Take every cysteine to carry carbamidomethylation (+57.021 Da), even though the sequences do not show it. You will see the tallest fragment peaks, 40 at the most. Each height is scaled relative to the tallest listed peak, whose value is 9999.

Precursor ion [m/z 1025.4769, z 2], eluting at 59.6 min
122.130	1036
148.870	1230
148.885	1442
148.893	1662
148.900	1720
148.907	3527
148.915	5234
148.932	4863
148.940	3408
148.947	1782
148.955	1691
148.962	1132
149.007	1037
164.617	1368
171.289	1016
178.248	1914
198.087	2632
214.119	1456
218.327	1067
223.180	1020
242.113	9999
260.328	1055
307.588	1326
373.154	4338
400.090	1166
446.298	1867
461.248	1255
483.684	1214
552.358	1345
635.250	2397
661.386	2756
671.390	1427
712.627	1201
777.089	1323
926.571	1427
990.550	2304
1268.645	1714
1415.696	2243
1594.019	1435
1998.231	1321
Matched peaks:
ion	m/z
y4	446.298
y7 +SGA	661.386
y10 +SEL	990.550
y12 +DY	1268.645
y13 +F	1415.696
b2 +[Delta:H(2)C(2)]-TN	242.113
b3 +M	373.154
b5 +FD	635.250
a2	214.119
Putative IDs:
1. [Delta:H(2)C(2)]-TNMFDFDYSELSGAVVTK (0.40)
Neutral mass: 2048.939 Da

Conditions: The sample analysed here came from Prevotella intermedia ATCC 25611 = DSM 20706. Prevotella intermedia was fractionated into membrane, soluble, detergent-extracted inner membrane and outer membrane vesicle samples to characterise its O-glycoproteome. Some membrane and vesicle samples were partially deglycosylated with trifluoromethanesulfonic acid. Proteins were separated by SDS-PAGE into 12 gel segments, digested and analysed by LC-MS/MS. Sample details: strain: ATCC 25611. The digesting enzyme was trypsin. Instrument | Orbitrap Fusion Lumos.